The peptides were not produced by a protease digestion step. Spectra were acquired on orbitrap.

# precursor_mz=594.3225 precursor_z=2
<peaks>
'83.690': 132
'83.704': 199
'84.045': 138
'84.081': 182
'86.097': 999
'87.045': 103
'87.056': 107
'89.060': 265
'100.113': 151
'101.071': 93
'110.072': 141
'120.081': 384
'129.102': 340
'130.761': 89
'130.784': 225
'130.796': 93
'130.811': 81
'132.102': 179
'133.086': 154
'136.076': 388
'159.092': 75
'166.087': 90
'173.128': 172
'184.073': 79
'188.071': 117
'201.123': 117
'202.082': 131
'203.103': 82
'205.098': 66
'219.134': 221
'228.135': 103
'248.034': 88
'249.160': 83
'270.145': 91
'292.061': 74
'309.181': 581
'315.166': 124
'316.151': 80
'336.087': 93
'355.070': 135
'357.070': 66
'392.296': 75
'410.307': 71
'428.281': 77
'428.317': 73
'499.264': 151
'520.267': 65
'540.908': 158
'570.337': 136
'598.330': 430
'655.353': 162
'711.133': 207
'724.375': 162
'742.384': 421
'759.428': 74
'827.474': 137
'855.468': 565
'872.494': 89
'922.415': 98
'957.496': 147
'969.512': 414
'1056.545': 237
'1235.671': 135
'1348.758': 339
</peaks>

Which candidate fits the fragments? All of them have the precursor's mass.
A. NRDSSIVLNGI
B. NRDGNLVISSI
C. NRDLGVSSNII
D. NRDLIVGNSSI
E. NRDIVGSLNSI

E, which is NRDIVGSLNSI.

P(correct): 99%
Matched peaks: immonium L/I at 86.097, a1 at 87.056, y1 at 132.102, y2-H2O at 201.123, y2 at 219.134, y3-H2O at 315.166, y3-NH3 at 316.151, b4 at 499.264, b10-NH3++ at 520.267, a5 at 570.337, b5 at 598.330, b6 at 655.353, b7-H2O at 724.375, b7 at 742.384, a8 at 827.474, b8 at 855.468, b9 at 969.512, b10 at 1056.545